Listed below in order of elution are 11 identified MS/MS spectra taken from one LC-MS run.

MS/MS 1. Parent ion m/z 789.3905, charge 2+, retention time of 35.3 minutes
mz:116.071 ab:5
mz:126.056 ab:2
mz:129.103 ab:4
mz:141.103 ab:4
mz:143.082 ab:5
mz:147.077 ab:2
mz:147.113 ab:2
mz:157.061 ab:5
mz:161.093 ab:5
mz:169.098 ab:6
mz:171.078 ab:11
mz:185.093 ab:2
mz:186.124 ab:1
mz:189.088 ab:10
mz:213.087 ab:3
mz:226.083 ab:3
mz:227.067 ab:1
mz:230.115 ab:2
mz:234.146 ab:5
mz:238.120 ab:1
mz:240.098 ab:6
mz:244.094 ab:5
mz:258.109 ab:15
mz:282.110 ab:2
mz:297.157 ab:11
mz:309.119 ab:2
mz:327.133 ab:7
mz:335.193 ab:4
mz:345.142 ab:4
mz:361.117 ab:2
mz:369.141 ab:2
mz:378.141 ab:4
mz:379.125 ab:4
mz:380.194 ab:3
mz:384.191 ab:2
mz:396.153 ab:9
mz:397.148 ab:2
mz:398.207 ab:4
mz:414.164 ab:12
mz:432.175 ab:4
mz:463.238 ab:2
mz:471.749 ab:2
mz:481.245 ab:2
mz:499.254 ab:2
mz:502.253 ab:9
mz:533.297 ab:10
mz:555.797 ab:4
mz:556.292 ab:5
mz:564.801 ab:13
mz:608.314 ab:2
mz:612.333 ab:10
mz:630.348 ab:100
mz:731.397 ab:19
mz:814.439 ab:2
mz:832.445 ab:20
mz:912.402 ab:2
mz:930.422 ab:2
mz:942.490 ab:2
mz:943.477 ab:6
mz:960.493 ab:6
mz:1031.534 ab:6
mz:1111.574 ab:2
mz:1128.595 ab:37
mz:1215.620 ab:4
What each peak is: y1 = 147.113; y2 = 234.146; y3 = 335.193; y5 = 533.297; y6 = 630.348; y7 = 731.397; y8 = 832.445; y10 = 1031.534; y11 = 1128.595; y11 2+ = 564.801; y12 = 1215.620; y12 2+ = 608.314; b2 = 189.088; y1-H2O = 129.103; y6-H2O = 612.333; y8-H2O = 814.439; y9-H2O = 942.490; y9-NH3 = 943.477; y9-H2O 2+ = 471.749; y11-NH3 = 1111.574; y11-H2O 2+ = 555.797; y11-NH3 2+ = 556.292; b2-H2O = 171.078; b3-H2O = 258.109; b4-H2O = 345.142; b5-H2O = 432.175; b10-H2O = 930.422; a2 = 161.093; internal-PA-CO = 141.103; internal-PA = 169.098; internal-SP = 185.093; internal-QT = 230.115; internal-PAQ = 297.157; internal-SPAQ = 384.191; internal-PAQT = 398.207; internal-PAQTT = 499.254
First choice: STSSSPAQTTPPTTSK
Probability: 99%
Precursor neutral mass: 1576.766 Da

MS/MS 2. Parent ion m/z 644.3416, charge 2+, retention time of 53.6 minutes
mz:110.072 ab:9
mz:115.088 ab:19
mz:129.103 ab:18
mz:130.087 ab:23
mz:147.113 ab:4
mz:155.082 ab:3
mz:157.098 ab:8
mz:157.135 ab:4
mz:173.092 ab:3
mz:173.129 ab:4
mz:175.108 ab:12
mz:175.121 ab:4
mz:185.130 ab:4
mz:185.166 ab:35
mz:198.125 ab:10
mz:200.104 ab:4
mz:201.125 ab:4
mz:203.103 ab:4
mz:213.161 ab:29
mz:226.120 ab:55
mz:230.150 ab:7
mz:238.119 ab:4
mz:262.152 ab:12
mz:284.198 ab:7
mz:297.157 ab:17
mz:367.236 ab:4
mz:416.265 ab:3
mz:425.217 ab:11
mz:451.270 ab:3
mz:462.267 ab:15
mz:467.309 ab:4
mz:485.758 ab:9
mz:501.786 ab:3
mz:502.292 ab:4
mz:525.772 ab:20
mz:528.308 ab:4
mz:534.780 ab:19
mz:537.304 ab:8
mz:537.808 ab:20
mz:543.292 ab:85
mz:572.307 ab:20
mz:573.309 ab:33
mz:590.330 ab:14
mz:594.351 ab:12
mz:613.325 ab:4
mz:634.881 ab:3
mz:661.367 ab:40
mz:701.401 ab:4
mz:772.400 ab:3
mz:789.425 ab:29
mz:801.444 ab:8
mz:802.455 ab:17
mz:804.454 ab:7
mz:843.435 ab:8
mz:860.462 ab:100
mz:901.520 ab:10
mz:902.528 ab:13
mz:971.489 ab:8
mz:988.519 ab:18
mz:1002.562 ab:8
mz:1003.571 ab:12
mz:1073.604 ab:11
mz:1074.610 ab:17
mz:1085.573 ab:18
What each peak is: y1 = 175.121; y2 = 262.152; y4 = 462.267; y5 = 590.330; y6 = 661.367; y7 = 789.425; y8 = 860.462; y9 = 988.519; y10 = 1085.573; y10 2+ = 543.292; b2 = 203.103; y7-NH3 = 772.400; y8-NH3 = 843.435; y9-NH3 = 971.489; y9-H2O 2+ = 485.758; y10-NH3 2+ = 534.780; a2 = 175.108; internal-SL-CO = 173.129; internal-PQ-CO = 198.125; internal-QA = 200.104; internal-SL = 201.125; internal-PQ = 226.120; internal-PQA = 297.157; internal-PQAQ = 425.217
First choice: TTPQAQAQSLSR
Probability: 99%
Precursor neutral mass: 1286.669 Da

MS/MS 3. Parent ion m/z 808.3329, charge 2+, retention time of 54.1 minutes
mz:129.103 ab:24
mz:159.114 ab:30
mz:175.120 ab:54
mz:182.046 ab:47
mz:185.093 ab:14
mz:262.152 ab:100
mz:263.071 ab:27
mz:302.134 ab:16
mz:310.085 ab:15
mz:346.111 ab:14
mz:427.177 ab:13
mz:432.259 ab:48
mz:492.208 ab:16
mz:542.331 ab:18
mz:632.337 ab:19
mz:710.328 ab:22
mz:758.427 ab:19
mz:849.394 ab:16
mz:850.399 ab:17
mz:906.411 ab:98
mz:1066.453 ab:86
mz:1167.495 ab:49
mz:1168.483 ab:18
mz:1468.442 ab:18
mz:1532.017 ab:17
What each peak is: y1 = 175.120; y2 = 262.152; y4 = 432.259; y6 = 632.337; y8 = 849.394; y9 = 906.411; y10 = 1066.453; y11 = 1167.495; b3 = 302.134; a2 = 159.114; internal-DM(ox) = 263.071; y8 iso1 = 850.399
First choice: SVDM(ox)TC(cam)GGC(cam)AEAVSR
Probability: 99%
Precursor neutral mass: 1614.651 Da

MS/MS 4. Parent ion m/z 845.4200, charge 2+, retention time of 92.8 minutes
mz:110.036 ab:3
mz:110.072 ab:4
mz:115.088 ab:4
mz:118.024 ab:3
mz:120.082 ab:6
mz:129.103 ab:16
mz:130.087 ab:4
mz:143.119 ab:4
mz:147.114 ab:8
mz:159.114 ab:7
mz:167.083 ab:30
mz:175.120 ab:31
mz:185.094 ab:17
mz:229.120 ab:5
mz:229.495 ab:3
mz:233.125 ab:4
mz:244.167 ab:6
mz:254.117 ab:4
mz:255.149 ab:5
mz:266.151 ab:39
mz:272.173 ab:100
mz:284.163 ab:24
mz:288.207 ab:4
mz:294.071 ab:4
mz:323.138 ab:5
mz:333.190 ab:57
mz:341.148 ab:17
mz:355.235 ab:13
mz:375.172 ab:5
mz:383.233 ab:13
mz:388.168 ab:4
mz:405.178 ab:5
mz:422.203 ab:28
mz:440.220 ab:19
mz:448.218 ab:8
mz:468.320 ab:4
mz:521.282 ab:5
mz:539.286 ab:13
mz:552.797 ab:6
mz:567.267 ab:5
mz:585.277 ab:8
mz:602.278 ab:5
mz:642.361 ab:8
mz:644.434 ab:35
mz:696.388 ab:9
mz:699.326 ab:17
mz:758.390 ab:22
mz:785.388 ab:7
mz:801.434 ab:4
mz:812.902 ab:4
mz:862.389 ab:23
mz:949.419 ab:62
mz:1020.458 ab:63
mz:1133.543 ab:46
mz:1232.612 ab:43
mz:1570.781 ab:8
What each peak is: y1 = 175.120; y3 = 333.190; y4 = 448.218; y5 = 585.277; y6 = 699.326; y7 = 862.389; y8 = 949.419; y9 = 1020.458; y10 = 1133.543; y11 = 1232.612; y14 2+ = 758.390; b3-H2O = 254.117; b4-H2O = 341.148; b5-H2O = 440.220; b6-H2O = 539.286; internal-SP-H2O = 167.083; internal-SP = 185.094; internal-PSV-H2O = 266.151; internal-PSV = 284.163; internal-PSVV = 383.233; immonium H = 110.072
First choice: SSPSVVLASYNHDGTR
Probability: 99%
Precursor neutral mass: 1688.825 Da

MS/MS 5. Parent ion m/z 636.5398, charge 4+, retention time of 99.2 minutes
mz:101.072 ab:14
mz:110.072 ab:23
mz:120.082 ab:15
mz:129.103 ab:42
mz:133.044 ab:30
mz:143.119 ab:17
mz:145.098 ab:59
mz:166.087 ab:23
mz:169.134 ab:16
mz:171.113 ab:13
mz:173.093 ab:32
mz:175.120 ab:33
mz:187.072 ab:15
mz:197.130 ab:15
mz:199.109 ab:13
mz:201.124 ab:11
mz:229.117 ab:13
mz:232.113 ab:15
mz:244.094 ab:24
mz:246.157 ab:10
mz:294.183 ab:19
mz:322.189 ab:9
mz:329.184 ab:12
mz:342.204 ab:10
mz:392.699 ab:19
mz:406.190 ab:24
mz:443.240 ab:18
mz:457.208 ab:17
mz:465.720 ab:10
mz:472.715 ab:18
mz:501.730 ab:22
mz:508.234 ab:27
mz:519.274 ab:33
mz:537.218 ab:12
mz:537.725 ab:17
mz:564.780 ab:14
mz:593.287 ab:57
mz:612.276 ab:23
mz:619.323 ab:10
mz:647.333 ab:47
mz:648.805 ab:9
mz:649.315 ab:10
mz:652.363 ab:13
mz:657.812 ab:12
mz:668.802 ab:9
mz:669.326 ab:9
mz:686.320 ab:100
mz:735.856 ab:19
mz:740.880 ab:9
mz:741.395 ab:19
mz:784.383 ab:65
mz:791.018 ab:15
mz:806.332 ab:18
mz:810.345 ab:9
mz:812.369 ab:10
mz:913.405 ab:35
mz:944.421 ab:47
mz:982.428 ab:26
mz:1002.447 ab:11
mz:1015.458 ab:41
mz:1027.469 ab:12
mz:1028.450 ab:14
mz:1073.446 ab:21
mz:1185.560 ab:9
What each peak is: y1 = 175.120; y2 = 246.157; y3 = 406.190; y4 = 519.274; y5 = 647.333; y6 = 784.383; y6 2+ = 392.699; y7 = 944.421; y7 2+ = 472.715; y8 = 1015.458; y8 2+ = 508.234; y9 2+ = 564.780; y10 = 1185.560; y10 2+ = 593.287; y11 2+ = 657.812; y12 2+ = 686.320; y13 2+ = 735.856; y20 3+ = 791.018; b2 = 173.093; b4 = 443.240; b6 = 669.326; b8 = 913.405; b8 2+ = 457.208; b9 = 1073.446; b9 2+ = 537.218; y11-H2O 2+ = 648.805; a2 = 145.098; internal-GL-CO = 143.119; internal-GL = 171.113; internal-GE = 187.072; internal-GEG = 244.094; immonium Q = 101.072; immonium H = 110.072; immonium C(cam) = 133.044
First choice: TANRPEDEC(cam)VGEGLAC(cam)HQLC(cam)AR
Probability: 99%
Precursor neutral mass: 2542.130 Da

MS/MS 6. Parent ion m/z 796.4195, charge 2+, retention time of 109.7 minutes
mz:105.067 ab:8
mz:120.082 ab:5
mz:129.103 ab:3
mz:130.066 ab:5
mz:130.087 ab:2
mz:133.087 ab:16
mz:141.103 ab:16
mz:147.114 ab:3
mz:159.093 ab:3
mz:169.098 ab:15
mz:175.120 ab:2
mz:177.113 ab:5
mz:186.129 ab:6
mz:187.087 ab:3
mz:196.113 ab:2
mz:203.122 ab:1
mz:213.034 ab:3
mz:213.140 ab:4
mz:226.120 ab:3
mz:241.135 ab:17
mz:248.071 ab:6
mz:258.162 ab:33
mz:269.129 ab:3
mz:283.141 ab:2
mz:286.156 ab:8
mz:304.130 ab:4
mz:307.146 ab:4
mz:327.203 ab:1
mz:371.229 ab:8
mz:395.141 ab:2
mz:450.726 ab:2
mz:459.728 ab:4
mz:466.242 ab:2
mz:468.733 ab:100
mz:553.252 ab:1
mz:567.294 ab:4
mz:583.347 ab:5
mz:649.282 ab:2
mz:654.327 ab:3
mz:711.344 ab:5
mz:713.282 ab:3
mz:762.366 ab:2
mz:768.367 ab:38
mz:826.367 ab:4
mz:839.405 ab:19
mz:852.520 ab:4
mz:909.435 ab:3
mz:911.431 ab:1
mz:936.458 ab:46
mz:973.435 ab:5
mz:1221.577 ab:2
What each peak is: y1 = 175.120; y4 = 466.242; y5 = 567.294; y6 = 654.327; y7 = 711.344; y8 = 768.367; y9 = 839.405; y10 = 936.458; y10 2+ = 468.733; y10-H2O 2+ = 459.728; b2-NH3 = 226.120; internal-PA-CO = 141.103; internal-PA = 169.098; internal-WV-CO = 258.162; internal-PAGG = 283.141; internal-WV = 286.156; immonium F = 120.082; immonium W = 159.093
First choice: NKKWVPAGGSTGFSR
Probability: 85%
Precursor neutral mass: 1590.824 Da

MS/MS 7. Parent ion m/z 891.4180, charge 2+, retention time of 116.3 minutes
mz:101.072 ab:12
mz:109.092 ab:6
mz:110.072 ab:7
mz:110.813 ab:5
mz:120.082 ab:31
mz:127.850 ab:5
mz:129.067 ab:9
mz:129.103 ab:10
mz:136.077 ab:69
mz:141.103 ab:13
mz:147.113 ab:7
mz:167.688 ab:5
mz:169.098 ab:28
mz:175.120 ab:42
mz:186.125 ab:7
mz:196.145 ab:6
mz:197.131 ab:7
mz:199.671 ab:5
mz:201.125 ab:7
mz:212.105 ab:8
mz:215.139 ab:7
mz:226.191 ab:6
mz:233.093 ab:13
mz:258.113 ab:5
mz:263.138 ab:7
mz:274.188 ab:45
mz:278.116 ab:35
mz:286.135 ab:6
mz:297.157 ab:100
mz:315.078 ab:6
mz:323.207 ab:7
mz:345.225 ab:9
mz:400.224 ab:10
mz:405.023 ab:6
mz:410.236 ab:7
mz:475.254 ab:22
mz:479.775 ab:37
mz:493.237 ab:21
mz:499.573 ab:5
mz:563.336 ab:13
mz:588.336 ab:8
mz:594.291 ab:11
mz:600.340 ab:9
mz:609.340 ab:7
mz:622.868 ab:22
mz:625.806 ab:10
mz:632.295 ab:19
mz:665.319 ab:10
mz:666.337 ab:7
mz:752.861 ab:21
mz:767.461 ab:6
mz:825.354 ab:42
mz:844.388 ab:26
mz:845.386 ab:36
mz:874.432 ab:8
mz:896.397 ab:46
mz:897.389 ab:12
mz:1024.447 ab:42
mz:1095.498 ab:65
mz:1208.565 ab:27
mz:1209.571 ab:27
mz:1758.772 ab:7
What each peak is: y1 = 175.120; y5 = 493.237; y6 = 594.291; y7 = 665.319; y8 = 825.354; y9 = 896.397; y10 = 1024.447; y11 = 1095.498; y12 = 1208.565; y15 2+ = 752.861; b2 = 278.116; internal-PAQ = 297.157; internal-PAQLAQ = 609.340; immonium Q = 101.072; immonium Y = 136.077; y12 iso1 = 1209.571
First choice: YNPAQLAQAC(cam)ATSGSSR
Probability: 99%
Precursor neutral mass: 1780.821 Da

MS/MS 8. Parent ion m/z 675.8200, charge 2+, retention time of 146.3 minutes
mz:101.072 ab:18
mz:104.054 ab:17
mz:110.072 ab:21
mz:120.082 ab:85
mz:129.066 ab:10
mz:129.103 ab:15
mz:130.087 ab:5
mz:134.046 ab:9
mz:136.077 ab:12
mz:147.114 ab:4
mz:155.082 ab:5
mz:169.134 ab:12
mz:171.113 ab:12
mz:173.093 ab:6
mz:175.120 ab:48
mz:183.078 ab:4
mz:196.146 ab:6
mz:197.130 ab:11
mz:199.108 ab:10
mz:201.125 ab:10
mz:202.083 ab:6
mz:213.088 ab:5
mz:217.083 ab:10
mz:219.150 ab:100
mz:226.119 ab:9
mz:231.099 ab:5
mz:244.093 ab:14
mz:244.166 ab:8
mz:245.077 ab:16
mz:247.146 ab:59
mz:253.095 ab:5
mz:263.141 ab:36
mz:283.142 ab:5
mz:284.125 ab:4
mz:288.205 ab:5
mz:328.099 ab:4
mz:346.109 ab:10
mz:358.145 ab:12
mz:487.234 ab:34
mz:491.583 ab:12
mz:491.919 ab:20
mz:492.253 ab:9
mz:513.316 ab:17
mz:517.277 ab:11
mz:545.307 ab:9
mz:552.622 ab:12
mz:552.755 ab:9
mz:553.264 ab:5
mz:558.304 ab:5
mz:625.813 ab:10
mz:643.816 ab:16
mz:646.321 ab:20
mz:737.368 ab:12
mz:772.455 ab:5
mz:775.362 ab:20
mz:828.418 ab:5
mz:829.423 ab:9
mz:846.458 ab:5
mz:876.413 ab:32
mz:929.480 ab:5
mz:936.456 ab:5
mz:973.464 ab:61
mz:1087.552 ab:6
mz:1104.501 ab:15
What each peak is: y1 = 175.120; y4 = 517.277; y5 = 646.321; y6 = 775.362; y7 = 876.413; y8 = 973.464; y8 2+ = 487.234; y9 = 1104.501; y9 2+ = 552.755; b2 = 247.146; a2 = 219.150; internal-PT-CO = 171.113; internal-PT = 199.108; internal-TE-H2O = 213.088; internal-TE = 231.099; internal-EN = 244.093; immonium M = 104.054; immonium F = 120.082
First choice: FVMPTEENIDR
Probability: 90%
Precursor neutral mass: 1349.625 Da

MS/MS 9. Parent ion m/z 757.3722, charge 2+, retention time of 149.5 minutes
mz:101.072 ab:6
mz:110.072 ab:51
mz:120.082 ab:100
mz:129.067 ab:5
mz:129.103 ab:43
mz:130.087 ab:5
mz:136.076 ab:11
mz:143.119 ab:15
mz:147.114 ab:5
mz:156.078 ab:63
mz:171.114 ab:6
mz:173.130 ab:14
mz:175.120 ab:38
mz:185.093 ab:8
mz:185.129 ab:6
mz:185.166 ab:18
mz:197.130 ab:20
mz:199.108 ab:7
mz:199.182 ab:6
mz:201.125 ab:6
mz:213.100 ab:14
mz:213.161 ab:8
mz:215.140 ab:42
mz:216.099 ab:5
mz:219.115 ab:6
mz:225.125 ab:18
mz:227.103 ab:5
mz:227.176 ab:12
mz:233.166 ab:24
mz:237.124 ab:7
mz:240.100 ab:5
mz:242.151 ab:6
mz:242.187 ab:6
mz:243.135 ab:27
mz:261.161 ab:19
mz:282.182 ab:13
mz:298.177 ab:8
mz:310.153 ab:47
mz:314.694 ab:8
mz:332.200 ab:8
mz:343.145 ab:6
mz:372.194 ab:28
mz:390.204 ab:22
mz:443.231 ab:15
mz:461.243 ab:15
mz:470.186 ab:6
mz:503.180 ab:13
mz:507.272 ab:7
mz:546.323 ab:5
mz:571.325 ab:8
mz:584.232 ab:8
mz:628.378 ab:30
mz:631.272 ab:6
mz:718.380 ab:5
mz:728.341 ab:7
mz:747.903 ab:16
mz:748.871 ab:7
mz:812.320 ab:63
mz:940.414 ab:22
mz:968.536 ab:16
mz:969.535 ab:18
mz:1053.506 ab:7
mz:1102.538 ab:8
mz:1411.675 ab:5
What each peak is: y1 = 156.078; y2 = 213.100; y3 = 310.153; y4 = 470.186; y5 = 584.232; y7 = 812.320; y8 = 940.414; y9 = 1053.506; b2 = 243.135; b3 = 390.204; b4 = 461.243; b2-H2O = 225.125; b3-H2O = 372.194; b4-H2O = 443.231; a2 = 215.140; internal-AL = 185.129; internal-FA = 219.115; internal-LF-CO = 233.166; internal-LK = 242.187; internal-LF = 261.161; internal-LFA = 332.200; internal-PMN = 343.145; internal-PMNC(cam) = 503.180; immonium H = 110.072; immonium F = 120.082
First choice: ELFALKPMNC(cam)PGH
Probability: 99%
Precursor neutral mass: 1512.730 Da

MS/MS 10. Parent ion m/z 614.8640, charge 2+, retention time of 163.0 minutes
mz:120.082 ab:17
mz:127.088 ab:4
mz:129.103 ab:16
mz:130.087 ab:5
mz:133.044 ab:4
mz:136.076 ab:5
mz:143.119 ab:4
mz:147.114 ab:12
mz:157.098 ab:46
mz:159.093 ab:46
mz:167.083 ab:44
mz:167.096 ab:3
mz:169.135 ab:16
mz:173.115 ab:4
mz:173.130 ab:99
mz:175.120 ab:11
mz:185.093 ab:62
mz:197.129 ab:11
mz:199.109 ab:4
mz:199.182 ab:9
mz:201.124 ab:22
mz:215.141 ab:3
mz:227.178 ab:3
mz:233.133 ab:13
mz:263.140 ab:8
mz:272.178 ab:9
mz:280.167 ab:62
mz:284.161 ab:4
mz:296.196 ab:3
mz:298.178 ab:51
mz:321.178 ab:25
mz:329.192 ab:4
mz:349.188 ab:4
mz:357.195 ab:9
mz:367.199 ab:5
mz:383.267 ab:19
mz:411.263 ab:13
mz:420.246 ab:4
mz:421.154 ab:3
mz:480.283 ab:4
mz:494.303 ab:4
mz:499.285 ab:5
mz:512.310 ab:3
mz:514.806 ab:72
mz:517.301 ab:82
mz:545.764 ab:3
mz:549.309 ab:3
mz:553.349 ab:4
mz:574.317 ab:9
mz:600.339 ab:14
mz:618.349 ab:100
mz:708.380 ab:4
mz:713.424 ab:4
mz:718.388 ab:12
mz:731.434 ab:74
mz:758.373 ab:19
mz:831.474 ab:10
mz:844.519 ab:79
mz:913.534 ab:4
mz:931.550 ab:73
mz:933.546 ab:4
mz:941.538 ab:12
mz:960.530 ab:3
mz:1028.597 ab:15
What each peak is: y1 = 147.114; y3 = 321.178; y4 = 420.246; y5 = 517.301; y6 = 618.349; y7 = 731.434; y8 = 844.519; y9 = 931.550; y10 = 1028.597; y10 2+ = 514.806; b2 = 201.124; b3 = 298.178; y1-H2O = 129.103; y1-NH3 = 130.087; y5-H2O = 499.285; y6-H2O = 600.339; y7-H2O = 713.424; y9-H2O = 913.534; b3-H2O = 280.167; b4-H2O = 367.199; b5-H2O = 480.283; a2 = 173.130; internal-PS-CO = 157.098; internal-PS-H2O = 167.083; internal-PV-CO = 169.135; internal-PS = 185.093; internal-PV = 197.129; internal-TP = 199.109; internal-LI-CO = 199.182; internal-IT = 215.141; internal-LI = 227.178; internal-PVS = 284.161; internal-LPSL = 411.263; internal-PSLIT = 512.310
First choice: SLPSLITPVSSK
Probability: 99%
Precursor neutral mass: 1227.713 Da

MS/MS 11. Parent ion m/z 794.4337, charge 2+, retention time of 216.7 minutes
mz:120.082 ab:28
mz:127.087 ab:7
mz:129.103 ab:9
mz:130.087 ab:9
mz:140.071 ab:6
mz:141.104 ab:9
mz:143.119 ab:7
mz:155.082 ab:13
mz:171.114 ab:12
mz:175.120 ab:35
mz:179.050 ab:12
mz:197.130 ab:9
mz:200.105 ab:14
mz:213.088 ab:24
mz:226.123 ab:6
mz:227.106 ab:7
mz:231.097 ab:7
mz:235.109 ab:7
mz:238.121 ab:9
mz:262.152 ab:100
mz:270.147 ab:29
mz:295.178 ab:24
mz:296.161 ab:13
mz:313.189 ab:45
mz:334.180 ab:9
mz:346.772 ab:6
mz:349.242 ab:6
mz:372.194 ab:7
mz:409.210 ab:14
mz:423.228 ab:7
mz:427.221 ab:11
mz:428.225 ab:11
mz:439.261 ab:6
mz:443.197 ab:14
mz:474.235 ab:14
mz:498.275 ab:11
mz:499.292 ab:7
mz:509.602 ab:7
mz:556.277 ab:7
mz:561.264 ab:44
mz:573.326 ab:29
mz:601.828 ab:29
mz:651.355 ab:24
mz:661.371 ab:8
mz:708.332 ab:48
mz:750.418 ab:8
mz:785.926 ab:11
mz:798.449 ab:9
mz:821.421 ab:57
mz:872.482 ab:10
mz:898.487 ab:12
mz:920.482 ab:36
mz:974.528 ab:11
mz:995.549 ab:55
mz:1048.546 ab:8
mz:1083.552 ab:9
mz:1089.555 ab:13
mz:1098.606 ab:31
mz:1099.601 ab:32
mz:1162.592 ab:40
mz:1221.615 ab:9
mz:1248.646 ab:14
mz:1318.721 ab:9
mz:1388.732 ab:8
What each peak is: y1 = 175.120; y2 = 262.152; y4 = 474.235; y5 = 561.264; y6 = 708.332; y7 = 821.421; y8 = 920.482; y9 = 1048.546; y10 = 1162.592; b2 = 200.105; b3 = 313.189; b3-H2O = 295.178; b3-NH3 = 296.161; b6-NH3 = 651.355; b7-NH3 = 750.418; parent-NH3 2+ = 785.926; internal-PD = 213.088; internal-FS = 235.109; immonium F = 120.082
First choice: QALINQVLFSPDSR
Probability: 99%
Precursor neutral mass: 1586.853 Da

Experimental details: The sample derives from Homo sapiens. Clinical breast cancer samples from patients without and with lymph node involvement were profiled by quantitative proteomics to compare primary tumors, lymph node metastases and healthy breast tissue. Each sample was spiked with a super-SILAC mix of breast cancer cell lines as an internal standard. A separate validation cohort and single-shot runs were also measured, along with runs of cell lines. Recorded for this sample: material: cell line. Peptides were fragmented with HCD.